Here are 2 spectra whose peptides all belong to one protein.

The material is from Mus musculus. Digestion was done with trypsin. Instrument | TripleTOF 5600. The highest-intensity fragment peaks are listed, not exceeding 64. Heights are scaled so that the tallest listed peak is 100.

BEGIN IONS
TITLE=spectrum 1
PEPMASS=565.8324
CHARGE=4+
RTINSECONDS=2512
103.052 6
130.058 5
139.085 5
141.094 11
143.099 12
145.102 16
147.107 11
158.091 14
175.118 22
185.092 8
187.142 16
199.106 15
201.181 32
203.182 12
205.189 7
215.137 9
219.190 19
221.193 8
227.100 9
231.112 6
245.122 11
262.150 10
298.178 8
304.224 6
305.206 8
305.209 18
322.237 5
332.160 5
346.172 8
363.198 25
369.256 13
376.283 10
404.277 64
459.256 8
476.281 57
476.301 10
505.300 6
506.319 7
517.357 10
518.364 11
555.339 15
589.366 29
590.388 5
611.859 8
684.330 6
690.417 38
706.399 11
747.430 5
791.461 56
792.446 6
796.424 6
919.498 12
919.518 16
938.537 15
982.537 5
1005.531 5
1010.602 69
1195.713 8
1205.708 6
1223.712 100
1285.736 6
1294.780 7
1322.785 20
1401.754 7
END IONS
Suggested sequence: (+304.21)-K(+304.21)GTDVNVFTTILTSR, probability 99%
Annotated peaks: b6 1223.712, b4 1010.602, y4 476.281, y7 791.461, y6 690.417, y5 589.366, y3 363.198, y1 175.118, b7 1322.785, int(TI-28) 187.142, y8 938.537, b5^2 555.339, y1-17 158.091, b1^2 369.256, y2-17 245.122, y2 262.150, int(TI) 215.137, y3-17 346.172, a6 1195.713, y4-17 459.256, a7 1294.780, b6-18 1205.708

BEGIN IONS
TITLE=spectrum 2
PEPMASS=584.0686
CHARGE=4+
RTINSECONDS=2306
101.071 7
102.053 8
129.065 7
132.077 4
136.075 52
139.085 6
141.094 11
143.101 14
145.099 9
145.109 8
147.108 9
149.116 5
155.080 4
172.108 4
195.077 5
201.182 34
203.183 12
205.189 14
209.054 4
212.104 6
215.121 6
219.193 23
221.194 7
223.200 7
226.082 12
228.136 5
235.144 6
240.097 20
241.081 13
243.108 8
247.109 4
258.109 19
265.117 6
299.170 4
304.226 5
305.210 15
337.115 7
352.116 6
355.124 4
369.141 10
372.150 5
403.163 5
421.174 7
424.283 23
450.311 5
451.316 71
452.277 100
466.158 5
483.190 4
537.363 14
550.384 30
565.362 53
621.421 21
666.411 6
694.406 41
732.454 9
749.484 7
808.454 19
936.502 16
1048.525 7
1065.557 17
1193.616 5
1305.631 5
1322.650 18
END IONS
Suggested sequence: (+304.21)-FLENQEQEYVQAVK(+304.21), probability 99%
Annotated peaks: b1 452.277, y1 451.316, b2 565.362, imm. Y 136.075, b3 694.406, y2 550.384, a1 424.283, y3 621.421, int(QE-18) 240.097, int(QE) 258.109, b4 808.454, b8 1322.650, b6 1065.557, b5 936.502, cleaved tag 305.210, a2 537.363, y4-17 732.454, int(NQ) 243.108, imm. E 102.053, b6-17 1048.525, y4 749.484, imm. Q 101.071, a3 666.411, b7 1193.616, b8-17 1305.631, int(VQ) 228.136, int(ENQ) 372.150, int(VQA) 299.170

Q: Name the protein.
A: Annexin A1 (Anxa1, P10107).

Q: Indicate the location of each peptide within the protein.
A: FLENQEQEYVQAVK (13-26), KGTDVNVFTTILTSR (214-228).

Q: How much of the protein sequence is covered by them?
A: 29 of 346 residues covered (8%).